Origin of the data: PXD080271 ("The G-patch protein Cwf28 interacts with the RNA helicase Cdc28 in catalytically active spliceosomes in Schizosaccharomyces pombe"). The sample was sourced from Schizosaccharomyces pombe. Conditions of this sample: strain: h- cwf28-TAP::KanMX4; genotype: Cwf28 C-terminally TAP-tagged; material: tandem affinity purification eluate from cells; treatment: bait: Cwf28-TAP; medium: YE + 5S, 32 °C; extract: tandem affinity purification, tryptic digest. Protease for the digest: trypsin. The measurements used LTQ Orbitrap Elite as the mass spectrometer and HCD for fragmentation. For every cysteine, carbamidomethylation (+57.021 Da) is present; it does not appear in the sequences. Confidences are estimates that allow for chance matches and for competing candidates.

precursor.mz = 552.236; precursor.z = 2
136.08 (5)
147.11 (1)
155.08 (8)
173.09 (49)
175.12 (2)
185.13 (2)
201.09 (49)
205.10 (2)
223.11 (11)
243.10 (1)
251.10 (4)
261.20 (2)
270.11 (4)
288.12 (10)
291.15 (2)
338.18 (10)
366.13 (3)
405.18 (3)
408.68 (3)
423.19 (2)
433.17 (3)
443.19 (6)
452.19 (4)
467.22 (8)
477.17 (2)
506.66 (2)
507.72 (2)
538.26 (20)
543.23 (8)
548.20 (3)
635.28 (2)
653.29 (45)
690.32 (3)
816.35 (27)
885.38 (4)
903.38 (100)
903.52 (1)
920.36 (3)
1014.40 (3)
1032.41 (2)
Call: AESYDAEYR (99%)
Modifications: none
Molecular formula: C47H66N12O19
Organism: Schizosaccharomyces pombe
Assigned peaks: 136.08 imm(Y), 173.09 a2, 175.12 y1, 201.09 b2, 223.11 int(SY-CO), 251.10 int(SY), 270.11 b3-H2O, 288.12 b3, 338.18 y2, 366.13 int(SYD), 408.68 y6^2, 433.17 b4-H2O, 443.19 y7-H2O^2, 452.19 y7^2, 467.22 y3, 507.72 y8-H2O^2, 538.26 y4, 543.23 prec-H2O^2, 548.20 b5-H2O, 635.28 y5-H2O, 653.29 y5, 816.35 y6, 885.38 y7-H2O, 903.38 y7